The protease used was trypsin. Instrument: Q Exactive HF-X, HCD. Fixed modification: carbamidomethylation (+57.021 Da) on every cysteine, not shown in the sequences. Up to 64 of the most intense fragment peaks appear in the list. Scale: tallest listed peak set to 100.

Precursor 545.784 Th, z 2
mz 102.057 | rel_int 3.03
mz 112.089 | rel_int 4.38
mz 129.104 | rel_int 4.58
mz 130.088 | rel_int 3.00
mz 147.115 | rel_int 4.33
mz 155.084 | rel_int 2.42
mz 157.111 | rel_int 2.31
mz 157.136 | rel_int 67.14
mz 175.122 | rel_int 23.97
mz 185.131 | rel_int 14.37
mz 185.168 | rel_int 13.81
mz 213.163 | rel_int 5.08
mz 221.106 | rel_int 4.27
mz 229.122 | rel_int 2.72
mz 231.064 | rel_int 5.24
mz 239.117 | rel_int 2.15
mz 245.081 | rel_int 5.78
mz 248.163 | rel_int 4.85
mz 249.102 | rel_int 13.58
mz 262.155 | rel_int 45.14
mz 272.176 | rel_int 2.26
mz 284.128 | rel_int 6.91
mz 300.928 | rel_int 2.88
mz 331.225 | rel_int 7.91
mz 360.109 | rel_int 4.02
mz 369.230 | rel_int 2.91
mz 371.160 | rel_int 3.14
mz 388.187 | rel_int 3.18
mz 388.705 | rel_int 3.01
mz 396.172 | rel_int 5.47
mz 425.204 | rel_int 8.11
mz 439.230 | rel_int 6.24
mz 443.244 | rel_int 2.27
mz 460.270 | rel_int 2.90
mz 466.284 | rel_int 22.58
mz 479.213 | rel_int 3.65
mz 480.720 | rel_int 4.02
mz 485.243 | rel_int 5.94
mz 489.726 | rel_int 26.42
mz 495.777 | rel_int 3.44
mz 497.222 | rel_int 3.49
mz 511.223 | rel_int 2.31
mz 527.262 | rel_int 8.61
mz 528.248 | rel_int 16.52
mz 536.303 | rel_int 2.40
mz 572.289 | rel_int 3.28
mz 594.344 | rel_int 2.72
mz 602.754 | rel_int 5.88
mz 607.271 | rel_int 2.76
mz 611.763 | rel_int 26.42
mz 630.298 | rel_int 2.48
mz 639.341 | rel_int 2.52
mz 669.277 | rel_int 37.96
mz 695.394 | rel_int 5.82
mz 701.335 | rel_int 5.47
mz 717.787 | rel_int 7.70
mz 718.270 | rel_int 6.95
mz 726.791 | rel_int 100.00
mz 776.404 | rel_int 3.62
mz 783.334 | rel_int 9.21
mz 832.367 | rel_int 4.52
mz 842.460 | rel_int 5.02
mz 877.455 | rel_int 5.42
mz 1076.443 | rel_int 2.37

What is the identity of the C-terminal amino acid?
Residue: arginine (R).

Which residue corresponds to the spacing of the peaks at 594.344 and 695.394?
The spacing comes out at 101.050. That corresponds to threonine (T), residue mass 101.048.

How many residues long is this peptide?
The peptide has 9 residues.

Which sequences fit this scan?
[-17.0265]-QHFTQPPPR
Assignment confidence: 0.99

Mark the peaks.
112.089  imm(R-NH3)
157.111  y1-H2O
175.122  y1
221.106  a2
249.102  b2
272.176  y2
369.230  y3
396.172  b3
466.284  y4
479.213  b4-H2O
497.222  b4
594.344  y5
607.271  b5-H2O
695.394  y6
842.460  y7

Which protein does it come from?
DNA topoisomerase 1 (topA, A0A1D2KVS2, Brochothrix thermosphacta), residues 451 to 459.